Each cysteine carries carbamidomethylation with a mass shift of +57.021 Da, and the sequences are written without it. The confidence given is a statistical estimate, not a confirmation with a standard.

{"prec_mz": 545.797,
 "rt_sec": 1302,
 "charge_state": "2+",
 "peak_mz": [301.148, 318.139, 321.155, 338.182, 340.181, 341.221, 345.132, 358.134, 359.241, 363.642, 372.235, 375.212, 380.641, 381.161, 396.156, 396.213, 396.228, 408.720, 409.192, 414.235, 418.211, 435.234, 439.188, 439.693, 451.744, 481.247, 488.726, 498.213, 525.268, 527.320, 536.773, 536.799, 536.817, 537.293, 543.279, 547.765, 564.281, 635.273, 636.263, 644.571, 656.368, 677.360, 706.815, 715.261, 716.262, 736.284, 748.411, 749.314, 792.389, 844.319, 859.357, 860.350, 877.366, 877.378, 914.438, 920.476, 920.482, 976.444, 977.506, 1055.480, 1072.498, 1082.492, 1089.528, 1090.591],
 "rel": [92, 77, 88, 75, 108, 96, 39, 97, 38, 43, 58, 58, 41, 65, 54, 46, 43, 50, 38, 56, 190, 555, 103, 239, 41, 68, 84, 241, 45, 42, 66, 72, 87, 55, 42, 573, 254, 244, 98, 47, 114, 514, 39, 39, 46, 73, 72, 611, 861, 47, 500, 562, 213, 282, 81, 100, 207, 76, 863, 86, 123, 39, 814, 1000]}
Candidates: {"LGKDLEPYR": "firm"}
Mods: none; Molecular formula: C49H79N13O15; Theoretical neutral mass: 1089.5819 Da; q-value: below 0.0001
Matched peaks: 338.18 [y2], 435.23 [y3], 564.28 [y4], 677.36 [y5], 792.39 [y6], 920.48 [y7], 977.51 [y8], 414.24 [b4], 527.32 [b5], 656.37 [b6], 321.16 [y2-NH3], 418.21 [y3-NH3], 451.74 [y7-H2O++], 396.23 [b4-H2O], 536.80 [prec-H2O++], 1090.59 [prec]

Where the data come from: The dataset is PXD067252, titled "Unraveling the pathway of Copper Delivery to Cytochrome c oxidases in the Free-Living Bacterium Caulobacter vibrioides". Sampled organism(s): Caulobacter vibrioides NA1000. Digest: trypsin. The peptides were measured on timsTOF Pro.